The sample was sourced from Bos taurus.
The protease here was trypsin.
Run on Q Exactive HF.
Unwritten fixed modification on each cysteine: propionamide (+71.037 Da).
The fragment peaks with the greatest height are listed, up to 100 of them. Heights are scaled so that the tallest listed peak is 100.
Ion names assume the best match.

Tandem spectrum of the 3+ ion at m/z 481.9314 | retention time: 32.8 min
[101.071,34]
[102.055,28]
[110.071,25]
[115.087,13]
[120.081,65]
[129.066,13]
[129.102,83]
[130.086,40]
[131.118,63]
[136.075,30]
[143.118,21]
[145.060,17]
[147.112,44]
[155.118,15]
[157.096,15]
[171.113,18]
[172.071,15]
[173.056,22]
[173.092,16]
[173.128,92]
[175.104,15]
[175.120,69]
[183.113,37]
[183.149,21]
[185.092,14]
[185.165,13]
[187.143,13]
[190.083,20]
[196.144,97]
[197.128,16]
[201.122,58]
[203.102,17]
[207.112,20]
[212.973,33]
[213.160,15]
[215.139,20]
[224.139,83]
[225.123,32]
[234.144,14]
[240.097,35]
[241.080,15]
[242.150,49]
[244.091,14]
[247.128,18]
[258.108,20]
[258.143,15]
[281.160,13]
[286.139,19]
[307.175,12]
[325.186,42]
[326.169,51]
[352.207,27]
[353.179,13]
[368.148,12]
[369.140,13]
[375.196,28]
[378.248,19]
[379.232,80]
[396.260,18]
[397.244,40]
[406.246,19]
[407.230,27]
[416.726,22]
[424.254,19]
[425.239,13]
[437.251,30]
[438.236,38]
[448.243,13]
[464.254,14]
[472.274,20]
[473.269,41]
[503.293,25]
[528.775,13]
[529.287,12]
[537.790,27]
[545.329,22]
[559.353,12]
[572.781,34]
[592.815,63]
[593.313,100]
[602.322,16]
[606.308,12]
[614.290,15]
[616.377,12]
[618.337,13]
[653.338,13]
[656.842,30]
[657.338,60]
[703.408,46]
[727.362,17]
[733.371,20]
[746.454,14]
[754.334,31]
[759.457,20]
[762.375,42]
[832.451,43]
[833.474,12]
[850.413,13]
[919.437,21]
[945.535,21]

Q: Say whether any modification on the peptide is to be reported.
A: No modifications to list.

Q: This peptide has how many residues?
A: Residues: 12.

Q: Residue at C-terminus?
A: Arginine (R).

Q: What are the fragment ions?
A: [(175.12, "y1 +R"), (375.20, "y3 +AE"), (503.29, "y4 +K"), (616.38, "y5 +L"), (703.41, "y6 +S"), (352.21, "y6++"), (832.45, "y7 +E"), (416.73, "y7++"), (945.54, "y8 +I"), (473.27, "y8++"), (537.79, "y9++ +E"), (242.15, "b2 +LQ"), (529.29, "y9-NH3++"), (592.82, "y10-H2O++"), (593.31, "y10-NH3++"), (656.84, "y11-H2O++"), (657.34, "y11-NH3++"), (224.14, "b2-H2O"), (225.12, "b2-NH3"), (353.18, "b3-NH3"), (101.07, "Imm-Q"), (102.06, "Imm-E")]

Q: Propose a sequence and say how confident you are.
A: LQQEIESLKAER (firm, 99%)

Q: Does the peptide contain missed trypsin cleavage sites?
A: Cleavage did not occur after K9; the total is 1.

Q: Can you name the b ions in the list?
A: b2.